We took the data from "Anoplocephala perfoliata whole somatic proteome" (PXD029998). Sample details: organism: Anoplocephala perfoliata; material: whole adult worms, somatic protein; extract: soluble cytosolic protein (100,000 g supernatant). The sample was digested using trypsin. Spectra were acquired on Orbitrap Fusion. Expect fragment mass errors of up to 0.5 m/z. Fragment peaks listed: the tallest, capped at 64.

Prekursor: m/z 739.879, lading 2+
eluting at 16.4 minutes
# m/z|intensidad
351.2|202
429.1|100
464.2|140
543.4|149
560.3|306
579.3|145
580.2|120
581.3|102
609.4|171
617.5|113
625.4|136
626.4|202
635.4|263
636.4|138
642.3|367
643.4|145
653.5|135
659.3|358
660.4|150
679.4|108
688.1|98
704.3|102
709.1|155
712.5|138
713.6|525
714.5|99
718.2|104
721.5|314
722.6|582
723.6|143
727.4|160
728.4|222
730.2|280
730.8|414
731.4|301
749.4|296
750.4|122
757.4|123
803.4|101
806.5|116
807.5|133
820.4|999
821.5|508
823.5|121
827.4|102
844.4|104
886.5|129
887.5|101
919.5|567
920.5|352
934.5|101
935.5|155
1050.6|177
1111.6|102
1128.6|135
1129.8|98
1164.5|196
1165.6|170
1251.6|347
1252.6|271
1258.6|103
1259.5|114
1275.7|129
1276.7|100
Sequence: NLSNMVANGNLFGK
Estimated probability: 99%
Monoisotopic mass: 1477.7347 Da | Measured neutral mass: 1477.743 Da | Residues the ladder does not order: N1-L2, G9-N10, G13-K14
Assigned peaks: 820.4 (y8), 919.5 (y9), 821.5 (y8 M+1), 730.8 (precursor-H2O++), 642.3 (b6-NH3), 659.3 (b6), 920.5 (y9 M+1), 1251.6 (y12), 560.3 (b5), 749.4 (y7), 1252.6 (y12 M+1), 635.4 (y6), 351.2 (y3), 626.4 (y12++), 1164.5 (y11), 1050.6 (y10), 1165.6 (y11 M+1), 660.4 (b6 M+1), 643.4 (b6-NH3 M+1), 464.2 (y4), 636.4 (y6 M+1), 1128.6 (b11), 1275.7 (b12), 750.4 (y7 M+1), 844.4 (b8), 1258.6 (b12-NH3), 827.4 (b8-NH3), 1111.6 (b11-NH3), 803.4 (y8-NH3), 1276.7 (b12 M+1), 429.1 (b4), 1129.8 (b11 M+1)